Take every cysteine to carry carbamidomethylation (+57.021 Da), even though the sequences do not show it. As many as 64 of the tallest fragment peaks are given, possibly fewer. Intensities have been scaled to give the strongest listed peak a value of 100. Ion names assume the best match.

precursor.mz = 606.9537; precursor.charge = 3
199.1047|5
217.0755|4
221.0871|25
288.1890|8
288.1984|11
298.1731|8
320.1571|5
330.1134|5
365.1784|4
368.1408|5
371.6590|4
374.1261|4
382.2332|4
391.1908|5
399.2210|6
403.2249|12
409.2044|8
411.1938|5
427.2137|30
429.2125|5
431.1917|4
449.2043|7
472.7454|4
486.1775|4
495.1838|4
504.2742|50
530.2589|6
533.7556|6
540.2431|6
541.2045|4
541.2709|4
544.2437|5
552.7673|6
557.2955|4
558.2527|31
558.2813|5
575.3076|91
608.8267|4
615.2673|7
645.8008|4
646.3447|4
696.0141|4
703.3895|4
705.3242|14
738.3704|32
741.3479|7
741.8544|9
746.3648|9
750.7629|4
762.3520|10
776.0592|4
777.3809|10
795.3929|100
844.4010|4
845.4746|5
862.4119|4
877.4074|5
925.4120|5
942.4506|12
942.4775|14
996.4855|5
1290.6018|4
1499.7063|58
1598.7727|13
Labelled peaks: y_2 (288.1984); y_3 (403.2249); y_4 (504.2742); y_5 (575.3076); y_6 (738.3704); y_7 (795.3929); y_8 (942.4506); y_13 (1499.7063); y_14 (1598.7727); b_2 (221.0871); b_3 (320.1571); b_7 (746.3648); b_8 (877.4074); y_5-H2O (557.2955); y_5-NH3 (558.2813); y_7-H2O (777.3809); y_13-H2O++ (741.3479); PLS internal (298.1731); PLSE internal (427.2137); SEMF internal (495.1838); PLSEM internal (558.2527); PLSEMF internal (705.3242); y_13-H2O++ 13C (741.8544)
Top candidate: GYVPLSEMFGYATDLR (confidence 99%)
Molecular formula: C83H123N19O25S
Theoretical neutral mass: 1817.8658 Da
Precursor error: -14.6 ppm
Intensity explained: 72%
Observed mass: 1817.839 Da

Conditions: The sample was digested using trypsin.